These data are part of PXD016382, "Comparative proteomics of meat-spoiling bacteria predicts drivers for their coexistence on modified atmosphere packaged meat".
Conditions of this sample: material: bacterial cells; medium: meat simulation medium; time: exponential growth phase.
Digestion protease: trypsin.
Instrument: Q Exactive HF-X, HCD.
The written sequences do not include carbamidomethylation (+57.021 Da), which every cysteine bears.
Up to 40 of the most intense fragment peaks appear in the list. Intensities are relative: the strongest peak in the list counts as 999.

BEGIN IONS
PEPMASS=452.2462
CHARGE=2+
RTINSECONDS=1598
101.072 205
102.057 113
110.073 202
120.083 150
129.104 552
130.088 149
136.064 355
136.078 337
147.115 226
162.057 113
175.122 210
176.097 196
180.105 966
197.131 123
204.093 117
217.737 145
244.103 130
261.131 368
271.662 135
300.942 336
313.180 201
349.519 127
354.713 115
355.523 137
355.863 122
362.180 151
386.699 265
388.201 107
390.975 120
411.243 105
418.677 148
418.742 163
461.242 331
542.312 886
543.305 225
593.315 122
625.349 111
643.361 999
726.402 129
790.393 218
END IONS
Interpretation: IM(ox)TPAQAR, 0.98
Mods: oxidation on M2
Elemental formula: C37H66N12O12S
Calculated mass: 902.4644 Da
Precursor error: +14.9 ppm
Backbone bonds with an ion: 4 of 7
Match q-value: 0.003
Neutral mass: 902.478 Da
Peak annotations: 101.072 is imm. Q, 175.122 is y(1), 197.131 is b(2)-CH4SO, 261.131 is b(2), 271.662 is y(5)++, 313.180 is y(6)-H2O++, 362.180 is b(3), 386.699 is y(7)-H2O++, 542.312 is y(5), 625.349 is y(6)-H2O, 643.361 is y(6), 726.402 is y(7)-CH4SO, 790.393 is y(7)